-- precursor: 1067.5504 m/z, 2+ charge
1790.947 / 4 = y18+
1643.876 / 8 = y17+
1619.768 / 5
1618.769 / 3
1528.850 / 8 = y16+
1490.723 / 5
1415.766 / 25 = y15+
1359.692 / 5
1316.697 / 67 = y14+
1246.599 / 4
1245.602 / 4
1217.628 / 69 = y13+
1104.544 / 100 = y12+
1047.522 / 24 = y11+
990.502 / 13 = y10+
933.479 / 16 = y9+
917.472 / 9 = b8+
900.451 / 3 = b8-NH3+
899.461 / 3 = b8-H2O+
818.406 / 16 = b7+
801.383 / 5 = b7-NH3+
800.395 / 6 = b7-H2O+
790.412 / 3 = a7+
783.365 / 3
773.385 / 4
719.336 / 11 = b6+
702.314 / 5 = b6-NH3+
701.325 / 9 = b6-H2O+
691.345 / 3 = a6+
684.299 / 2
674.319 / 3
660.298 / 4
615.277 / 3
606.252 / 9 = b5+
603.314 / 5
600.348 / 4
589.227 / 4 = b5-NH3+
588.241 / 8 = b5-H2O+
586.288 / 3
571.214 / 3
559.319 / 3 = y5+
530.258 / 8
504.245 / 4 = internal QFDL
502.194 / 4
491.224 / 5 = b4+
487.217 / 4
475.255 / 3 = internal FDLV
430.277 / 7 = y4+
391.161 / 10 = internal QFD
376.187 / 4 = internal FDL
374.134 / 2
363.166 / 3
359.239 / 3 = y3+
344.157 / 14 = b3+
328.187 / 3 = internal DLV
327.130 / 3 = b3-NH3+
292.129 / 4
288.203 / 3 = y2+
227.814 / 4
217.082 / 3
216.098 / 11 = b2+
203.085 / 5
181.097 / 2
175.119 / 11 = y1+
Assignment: SQQFDLVVIGGGPGGYEAAIR - firm, 99%
PTMs: none; Formula: C95H148N26O30; Calculated mass: 2133.0855 Da; Mass error: +0.4 ppm; Bond coverage: 16 of 20; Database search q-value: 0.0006

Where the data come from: Digested with trypsin. Spectra from Orbitrap Exploris 240.